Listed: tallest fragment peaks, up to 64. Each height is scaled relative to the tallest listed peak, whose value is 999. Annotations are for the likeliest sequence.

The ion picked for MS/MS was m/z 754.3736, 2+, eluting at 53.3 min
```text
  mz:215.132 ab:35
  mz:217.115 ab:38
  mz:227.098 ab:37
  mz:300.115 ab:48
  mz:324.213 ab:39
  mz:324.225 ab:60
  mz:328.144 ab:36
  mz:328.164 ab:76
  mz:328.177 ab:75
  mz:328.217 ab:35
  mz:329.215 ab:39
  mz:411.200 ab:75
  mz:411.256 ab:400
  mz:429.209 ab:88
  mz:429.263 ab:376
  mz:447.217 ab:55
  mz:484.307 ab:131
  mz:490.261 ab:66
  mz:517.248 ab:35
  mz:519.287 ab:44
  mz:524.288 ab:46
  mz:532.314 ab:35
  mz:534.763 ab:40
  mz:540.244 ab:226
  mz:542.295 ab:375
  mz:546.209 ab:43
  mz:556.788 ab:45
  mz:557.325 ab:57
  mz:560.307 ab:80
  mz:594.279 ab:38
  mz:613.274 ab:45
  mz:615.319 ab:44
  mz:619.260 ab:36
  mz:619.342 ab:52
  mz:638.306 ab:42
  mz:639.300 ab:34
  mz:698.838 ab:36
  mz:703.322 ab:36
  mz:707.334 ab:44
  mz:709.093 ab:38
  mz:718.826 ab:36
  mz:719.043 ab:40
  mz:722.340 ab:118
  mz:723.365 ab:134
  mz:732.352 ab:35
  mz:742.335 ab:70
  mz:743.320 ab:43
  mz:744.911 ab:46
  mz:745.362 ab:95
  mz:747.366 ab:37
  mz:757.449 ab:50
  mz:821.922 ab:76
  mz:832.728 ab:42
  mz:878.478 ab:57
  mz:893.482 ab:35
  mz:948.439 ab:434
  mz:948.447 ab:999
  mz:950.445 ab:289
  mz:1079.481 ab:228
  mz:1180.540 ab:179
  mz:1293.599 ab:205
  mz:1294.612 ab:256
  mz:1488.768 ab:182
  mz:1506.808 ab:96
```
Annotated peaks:
| m/z | ion |
|---|---|
| 948.447 | y8 |
| 411.256 | b4-H2O |
| 429.263 | b4 |
| 542.295 | b5-H2O |
| 1294.612 | y11 iso1 |
| 1079.481 | y9 |
| 540.244 | y9²⁺ |
| 1293.599 | y11 |
| 1180.540 | y10 |
| 722.340 | y6 |
| 745.362 | precursor-H2O²⁺ |
| 560.307 | b5 |
| 490.261 | y4 |
| 638.306 | y11-H2O²⁺ |
| 328.217 | b3 |
| 532.314 | a5 |
Likeliest peptide: TILTMPETMSVER, 99%
PTMs: none
Molecular formula: C63H110N16O22S2
Error: -6.3 ppm
Bond coverage: 6 of 12
Precursor neutral mass: 1506.733 Da

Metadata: Proteolysis: trypsin.